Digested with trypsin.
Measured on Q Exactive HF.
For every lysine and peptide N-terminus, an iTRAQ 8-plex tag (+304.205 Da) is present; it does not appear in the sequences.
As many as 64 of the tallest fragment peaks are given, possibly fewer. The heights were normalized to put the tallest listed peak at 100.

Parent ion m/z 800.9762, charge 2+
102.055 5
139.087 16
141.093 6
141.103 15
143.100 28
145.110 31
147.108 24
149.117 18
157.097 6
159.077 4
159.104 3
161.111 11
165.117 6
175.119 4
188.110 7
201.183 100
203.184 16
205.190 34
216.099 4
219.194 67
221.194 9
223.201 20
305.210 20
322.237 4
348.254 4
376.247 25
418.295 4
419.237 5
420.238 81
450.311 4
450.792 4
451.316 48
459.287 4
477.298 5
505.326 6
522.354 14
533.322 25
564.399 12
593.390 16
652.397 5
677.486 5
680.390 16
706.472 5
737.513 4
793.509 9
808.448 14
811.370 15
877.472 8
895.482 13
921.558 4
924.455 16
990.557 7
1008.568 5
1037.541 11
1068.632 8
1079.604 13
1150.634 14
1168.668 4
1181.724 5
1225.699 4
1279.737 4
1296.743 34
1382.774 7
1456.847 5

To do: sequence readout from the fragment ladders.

The precursor at m/z 800.9762, charge 2+, has a neutral mass of 1599.938 Da.

y series | from C-terminus | start H2O + H+ (19.018):
y1 451.316: +432.298 = K(+304.21)
y2 522.354: +71.038 = A
y3 593.390: +71.036 = A
y4 706.472: +113.082 = L/I
y5 793.509: +87.037 = S
y6 921.558: +128.049 = Q
y7 1068.632: +147.074 = F
y8 1181.724: +113.092 = L/I
The last y ion falls 419.22 short of MH+, which corresponds to D with the terminal +304.21

In the b series, reading runs from the N-terminus and begins at a proton (1.007):
b1 420.238: +419.231 = D with the terminal +304.21
b2 533.322: +113.084 = L/I
b3 680.390: +147.068 = F
b4 808.448: +128.058 = Q
b5 895.482: +87.034 = S
b6 1008.568: +113.086 = L/I
b7 1079.604: +71.036 = A
b8 1150.634: +71.030 = A
Gap from the last b ion to MH+ - H2O: 432.30 = K(+304.21)

Sequence matched: DIFQSIAAK (theoretical mass 1599.945 Da). Telling L from I takes more than these masses.

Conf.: very high
Matched peaks: 305.210: intact tag | 420.238: b1 | 451.316: y1 | 505.326: a2 | 522.354: y2 | 533.322: b2 | 593.390: y3 | 652.397: a3 | 680.390: b3 | 706.472: y4 | 793.509: y5 | 808.448: b4 | 877.472: b5-H2O | 895.482: b5 | 921.558: y6 | 990.557: b6-H2O | 1008.568: b6 | 1068.632: y7 | 1079.604: b7 | 1150.634: b8 | 1181.724: y8